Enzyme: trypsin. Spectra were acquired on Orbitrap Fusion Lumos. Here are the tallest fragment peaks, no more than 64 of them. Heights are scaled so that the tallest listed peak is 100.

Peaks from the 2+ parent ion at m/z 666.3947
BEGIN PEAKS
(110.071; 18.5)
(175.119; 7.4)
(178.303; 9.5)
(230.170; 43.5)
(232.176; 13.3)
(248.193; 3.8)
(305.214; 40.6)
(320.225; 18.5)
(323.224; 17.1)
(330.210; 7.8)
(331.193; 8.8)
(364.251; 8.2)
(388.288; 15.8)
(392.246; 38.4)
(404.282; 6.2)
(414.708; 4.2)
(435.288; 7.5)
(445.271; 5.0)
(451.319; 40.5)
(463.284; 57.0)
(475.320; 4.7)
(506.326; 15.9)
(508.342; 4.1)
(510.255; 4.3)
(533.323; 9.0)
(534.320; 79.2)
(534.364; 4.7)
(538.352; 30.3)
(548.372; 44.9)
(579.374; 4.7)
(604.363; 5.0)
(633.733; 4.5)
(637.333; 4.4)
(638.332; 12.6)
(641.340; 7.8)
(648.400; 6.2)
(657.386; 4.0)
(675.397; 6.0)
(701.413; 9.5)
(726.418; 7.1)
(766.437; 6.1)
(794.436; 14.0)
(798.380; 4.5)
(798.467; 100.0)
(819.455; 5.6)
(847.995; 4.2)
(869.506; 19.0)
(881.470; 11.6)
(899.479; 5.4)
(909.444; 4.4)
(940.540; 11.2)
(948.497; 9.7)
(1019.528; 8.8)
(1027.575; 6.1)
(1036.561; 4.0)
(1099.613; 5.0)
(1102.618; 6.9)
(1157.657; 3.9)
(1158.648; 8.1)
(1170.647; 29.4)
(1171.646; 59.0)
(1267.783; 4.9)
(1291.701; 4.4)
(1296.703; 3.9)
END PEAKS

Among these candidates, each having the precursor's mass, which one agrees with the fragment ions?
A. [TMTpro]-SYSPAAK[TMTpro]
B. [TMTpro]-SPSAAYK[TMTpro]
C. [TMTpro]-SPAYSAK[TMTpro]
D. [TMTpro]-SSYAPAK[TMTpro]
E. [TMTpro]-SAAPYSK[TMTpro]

E

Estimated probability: 99%
Peak annotations:
y1 +K[TMTpro]: 451.319
y2 +S: 538.352
y3 +Y: 701.413
y4 +P: 798.467
y5 +A: 869.506
y6 +A: 940.540
b1 +[TMTpro]-S: 392.246
b2 +A: 463.284
b3 +A: 534.320
b5 +PY: 794.436
b6 +S: 881.470
b2-H2O: 445.271
a1: 364.251
a2: 435.288
a3: 506.326
a5: 766.437
prec-H2O 2+: 657.386
cleaved tag: 305.214